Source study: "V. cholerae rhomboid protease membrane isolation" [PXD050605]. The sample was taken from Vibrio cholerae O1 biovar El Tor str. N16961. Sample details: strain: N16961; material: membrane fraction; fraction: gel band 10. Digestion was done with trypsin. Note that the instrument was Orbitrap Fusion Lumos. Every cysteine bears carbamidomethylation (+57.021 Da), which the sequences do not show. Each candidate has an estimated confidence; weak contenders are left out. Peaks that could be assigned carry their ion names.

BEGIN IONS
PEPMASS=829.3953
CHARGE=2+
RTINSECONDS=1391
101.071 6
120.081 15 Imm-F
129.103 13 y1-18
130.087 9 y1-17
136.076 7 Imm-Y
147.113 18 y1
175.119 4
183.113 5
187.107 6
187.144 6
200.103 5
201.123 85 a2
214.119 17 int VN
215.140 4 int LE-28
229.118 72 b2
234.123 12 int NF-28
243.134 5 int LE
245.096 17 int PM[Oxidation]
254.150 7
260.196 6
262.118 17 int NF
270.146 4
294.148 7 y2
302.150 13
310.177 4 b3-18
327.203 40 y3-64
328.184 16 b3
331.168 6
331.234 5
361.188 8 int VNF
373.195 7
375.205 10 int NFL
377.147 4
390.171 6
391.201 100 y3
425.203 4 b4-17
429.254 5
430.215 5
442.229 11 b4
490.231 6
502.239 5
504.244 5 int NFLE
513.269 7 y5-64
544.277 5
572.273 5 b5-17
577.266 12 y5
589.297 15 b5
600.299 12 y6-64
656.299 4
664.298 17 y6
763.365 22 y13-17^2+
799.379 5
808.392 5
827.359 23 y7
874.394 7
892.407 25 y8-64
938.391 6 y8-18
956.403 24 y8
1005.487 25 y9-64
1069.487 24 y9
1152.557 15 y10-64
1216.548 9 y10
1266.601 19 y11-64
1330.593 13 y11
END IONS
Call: DLVNFLEYSGEPM[Oxidation]K
Est. probability: 0.99
Mods: oxidation on M13
Elemental formula: C74H112N16O25S
Calculated mass: 1656.7705 Da
Precursor error: +3.3 ppm
Intensity explained: 85%
Backbone bonds with an ion: 11 of 13
Protein: Ubiquinol--cytochrome c reductase, cytochrome c1 (VC_0575, Q9KUE6)
Location: 199-212
Measured neutral mass: 1656.776 Da
Residues whose order the peaks leave open: D1-L2, G10-E11